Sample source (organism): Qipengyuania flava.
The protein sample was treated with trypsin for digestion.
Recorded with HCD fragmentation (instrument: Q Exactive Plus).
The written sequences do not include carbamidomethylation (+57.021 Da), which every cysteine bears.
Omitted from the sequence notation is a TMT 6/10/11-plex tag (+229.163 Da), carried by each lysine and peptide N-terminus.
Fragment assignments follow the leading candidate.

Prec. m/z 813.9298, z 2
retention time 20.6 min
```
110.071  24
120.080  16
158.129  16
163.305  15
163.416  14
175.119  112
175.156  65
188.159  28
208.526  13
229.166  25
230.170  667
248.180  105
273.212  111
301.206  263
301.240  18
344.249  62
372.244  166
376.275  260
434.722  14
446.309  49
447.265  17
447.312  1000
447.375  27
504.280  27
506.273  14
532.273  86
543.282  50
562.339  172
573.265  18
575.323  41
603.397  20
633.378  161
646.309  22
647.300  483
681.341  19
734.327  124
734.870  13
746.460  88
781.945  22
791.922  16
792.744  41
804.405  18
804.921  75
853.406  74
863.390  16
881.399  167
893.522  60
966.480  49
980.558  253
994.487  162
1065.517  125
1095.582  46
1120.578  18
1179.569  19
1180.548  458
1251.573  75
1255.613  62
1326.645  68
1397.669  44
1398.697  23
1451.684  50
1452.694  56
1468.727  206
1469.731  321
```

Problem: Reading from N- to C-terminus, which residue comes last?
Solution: K, lysine.

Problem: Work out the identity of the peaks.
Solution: y_2 (447.31), tag ion (230.17), b_4 (647.30), b_9 (1180.55), b_1 (301.21), y_1 (376.28), y_7 (980.56), y_3 (562.34), b_6 (881.40), b_2 (372.24), b_7 (994.49), y_4 (633.38), b_8 (1065.52), b_5 (734.33), a_1 (273.21), y_5 (746.46), b_3 (532.27), b_10 (1251.57), precursor-H2O 2+ (804.92), a_6 (853.41), y_10 (1326.65), a_2 (344.25), y_9 (1255.61), y_6 (893.52), y_8 (1095.58), a_3 (504.28), y_6 2+ (447.27), immonium F (120.08), b_6-H2O (863.39)

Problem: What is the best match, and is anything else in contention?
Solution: AACDSFLADAK, 99%